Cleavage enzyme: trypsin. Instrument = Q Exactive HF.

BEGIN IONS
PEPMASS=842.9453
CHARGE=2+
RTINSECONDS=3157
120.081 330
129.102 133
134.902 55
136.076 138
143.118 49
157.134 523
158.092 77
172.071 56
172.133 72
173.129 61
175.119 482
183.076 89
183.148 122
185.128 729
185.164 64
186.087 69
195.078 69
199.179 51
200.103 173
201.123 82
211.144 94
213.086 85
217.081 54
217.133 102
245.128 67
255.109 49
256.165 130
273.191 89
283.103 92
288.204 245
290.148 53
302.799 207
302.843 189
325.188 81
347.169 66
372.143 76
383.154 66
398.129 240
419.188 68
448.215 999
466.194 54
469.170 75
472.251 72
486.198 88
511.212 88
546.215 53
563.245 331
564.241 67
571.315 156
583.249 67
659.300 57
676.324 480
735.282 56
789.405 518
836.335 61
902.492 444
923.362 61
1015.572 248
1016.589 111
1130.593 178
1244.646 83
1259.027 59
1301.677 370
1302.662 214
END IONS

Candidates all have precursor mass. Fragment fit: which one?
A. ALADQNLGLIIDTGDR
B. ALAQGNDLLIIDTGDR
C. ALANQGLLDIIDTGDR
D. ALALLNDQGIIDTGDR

Best fit: B
Matched b and y ion counts: 10 for A, 14 for B, 10 for C and 9 for D.

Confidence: almost certain
Labelled peaks: a2 157.13, y1-17 158.09, int GN 172.07, y1 175.12, b2 185.13, int QG 186.09, int AQ 200.10, int DT 217.08, b3 256.17, y2 290.15, y3 347.17, y4 448.22, y5-17 546.22, y5 563.25, y6-17 659.30, y6 676.32, y7 789.41, y8 902.49, y9 1015.57, y10 1130.59, y11 1244.65, y12 1301.68